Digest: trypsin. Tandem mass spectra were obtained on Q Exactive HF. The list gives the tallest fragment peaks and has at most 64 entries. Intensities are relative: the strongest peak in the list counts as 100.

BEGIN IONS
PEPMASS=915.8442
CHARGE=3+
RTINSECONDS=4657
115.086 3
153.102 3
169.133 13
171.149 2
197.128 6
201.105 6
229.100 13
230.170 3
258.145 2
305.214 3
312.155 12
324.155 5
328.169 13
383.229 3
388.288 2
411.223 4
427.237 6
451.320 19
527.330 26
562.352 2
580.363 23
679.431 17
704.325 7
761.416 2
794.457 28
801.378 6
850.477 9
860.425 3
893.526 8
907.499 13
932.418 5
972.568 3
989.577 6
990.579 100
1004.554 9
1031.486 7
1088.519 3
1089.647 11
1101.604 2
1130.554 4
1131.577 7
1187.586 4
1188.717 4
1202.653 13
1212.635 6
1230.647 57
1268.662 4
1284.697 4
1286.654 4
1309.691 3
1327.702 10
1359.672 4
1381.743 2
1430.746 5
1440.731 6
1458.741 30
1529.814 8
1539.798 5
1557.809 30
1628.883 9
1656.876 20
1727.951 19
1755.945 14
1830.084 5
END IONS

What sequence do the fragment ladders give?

Neutral mass 2744.511 Da (precursor m/z 915.8442, 3+).

Beginning at water plus a proton (19.018), read the y ions from the C-terminus:
y1 451.320: +432.302 = K(+304.21)
y2 580.363: +129.043 = E
y3 679.431: +99.068 = V
y4 794.457: +115.026 = D
y5 893.526: +99.069 = V
y6 990.579: +97.053 = P
y7 1089.647: +99.068 = V
y8 1188.717: +99.070 = V
Mass difference, last y ion to MH+: 1556.80 = a gap of unknown composition

The b ions, taken from the N-terminus, build up from a proton (1.007):
b(n) 258.145: +257.138 = a gap that may be R + T (this step gives no order)
b(n) 527.330: +269.185 = a gap that may be L/I + R (this step gives no order)
b(n) 850.477: +323.147 = a gap that may be H + W (this step gives no order)
b(n) 907.499: +57.022 = G
b(n) 1004.554: +97.055 = P
b(n) 1101.604: +97.050 = P
b(n) 1230.647: +129.043 = E
b(n) 1327.702: +97.055 = P
b(n) 1458.741: +131.039 = M
b(n) 1557.809: +99.068 = V
b(n) 1656.876: +99.067 = V
b(n) 1755.945: +99.069 = V

Together the steps give <257.138><269.185><323.147>GPPEPMVVVPVDVEK[TMTpro], with each open stretch written as its mass.

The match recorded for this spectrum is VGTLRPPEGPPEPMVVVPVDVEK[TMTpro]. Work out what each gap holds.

VGT accounts for the 257.138 gap (calc. 257.138).
LR accounts for the 269.185 gap (calc. 269.185).
PPE accounts for the 323.147 gap (calc. 323.148).
The peptide's calculated mass is 2744.511 Da.

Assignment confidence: 0.99
What each peak is: 990.579 = y6, 1230.647 = b12, 1458.741 = b14, 1557.809 = b15, 794.457 = y4, 527.330 = b5, 580.363 = y2, 1656.876 = b16, 1727.951 = a17, 451.320 = y1, 679.431 = y3, 1755.945 = b17, 1202.653 = a12, 169.133 = int VP-CO, 229.100 = int PM, 907.499 = b9, 328.169 = int PMV, 312.155 = int PVD, 1089.647 = y7, 1327.702 = b13, 850.477 = b8, 1004.554 = b10, 1628.883 = a16, 893.526 = y5, 1529.814 = a15, 197.128 = int VP, 427.237 = int PMVV, 1212.635 = b12-H2O, 201.105 = int PM-CO, 1440.731 = b14-H2O, 1430.746 = a14, 324.155 = int PPE, 1539.798 = b15-H2O, 411.223 = int VPVD, 1188.717 = y8, 972.568 = y6-H2O, 1309.691 = b13-H2O, 305.214 = tag ion, 1101.604 = b11, 562.352 = y2-H2O, 258.145 = b3